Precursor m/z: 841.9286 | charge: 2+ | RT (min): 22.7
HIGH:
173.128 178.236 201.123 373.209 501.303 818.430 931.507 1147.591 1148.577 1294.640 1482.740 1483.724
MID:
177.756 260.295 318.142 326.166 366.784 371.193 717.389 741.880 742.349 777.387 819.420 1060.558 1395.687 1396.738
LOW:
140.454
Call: TVSTFSEITTDKPEK
Confidence: very high
Elemental formula: C73H119N17O28 | Calculated monoisotopic mass: 1681.8410 Da | Mass error: +1.0 ppm | Bonds covered: 10 of 14 | Residues the ladder does not order: T1-V2, T10-D11, P13-K15
Fragment ions: 173.128 [a2]; 201.123 [b2]; 371.193 [b4-H2O]; 373.209 [y3]; 501.303 [y4]; 717.389 [y6]; 741.880 [y13(2+)]; 818.430 [y7]; 931.507 [y8]; 1060.558 [y9]; 1147.591 [y10]; 1294.640 [y11]; 1395.687 [y12]; 1482.740 [y13]

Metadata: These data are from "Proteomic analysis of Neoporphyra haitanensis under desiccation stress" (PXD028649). Sample origin: Pyropia haitanensis. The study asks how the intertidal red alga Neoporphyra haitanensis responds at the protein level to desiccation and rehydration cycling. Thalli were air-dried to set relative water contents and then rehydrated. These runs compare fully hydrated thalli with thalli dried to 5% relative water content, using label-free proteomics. Recorded for this sample: material: thalli; treatment: desiccation to 5% relative water content. Proteins were cut into peptides with trypsin. For these measurements the instrument was Orbitrap Fusion Lumos and fragmentation was done by HCD.